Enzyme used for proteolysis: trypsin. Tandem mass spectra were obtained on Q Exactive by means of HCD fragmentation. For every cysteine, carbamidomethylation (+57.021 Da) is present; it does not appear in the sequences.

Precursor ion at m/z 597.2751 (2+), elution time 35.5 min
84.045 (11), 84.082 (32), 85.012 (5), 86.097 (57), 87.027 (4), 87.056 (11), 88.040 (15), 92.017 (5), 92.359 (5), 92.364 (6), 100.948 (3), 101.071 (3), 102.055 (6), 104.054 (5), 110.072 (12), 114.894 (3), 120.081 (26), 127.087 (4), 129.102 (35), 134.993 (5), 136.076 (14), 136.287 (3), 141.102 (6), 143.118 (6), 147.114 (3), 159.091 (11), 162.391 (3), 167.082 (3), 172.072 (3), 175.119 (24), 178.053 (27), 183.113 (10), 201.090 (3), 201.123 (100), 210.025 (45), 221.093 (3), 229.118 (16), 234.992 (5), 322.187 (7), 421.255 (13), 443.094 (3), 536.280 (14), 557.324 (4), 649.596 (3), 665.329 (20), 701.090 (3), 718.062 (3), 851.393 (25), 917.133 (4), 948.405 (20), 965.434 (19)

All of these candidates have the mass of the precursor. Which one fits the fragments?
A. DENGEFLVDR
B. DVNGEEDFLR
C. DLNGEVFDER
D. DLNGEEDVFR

Answer: D
Compare the matched b and y ions: 1 for A, 1 for B, 5 for C and 8 for D.

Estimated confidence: 99%
Matched peaks: 201.123 [a_2]; 86.097 [immonium L/I]; 120.081 [immonium F]; 851.393 [y_7]; 175.119 [y_1]; 665.329 [y_5]; 948.405 [y_8-NH3]; 965.434 [y_8]; 229.118 [b_2]; 88.040 [a_1]; 536.280 [y_4]; 421.255 [y_3]; 84.045 [immonium E-H2O]; 87.056 [immonium N]; 322.187 [y_2]; 102.055 [immonium E]; 172.072 [internal-NG]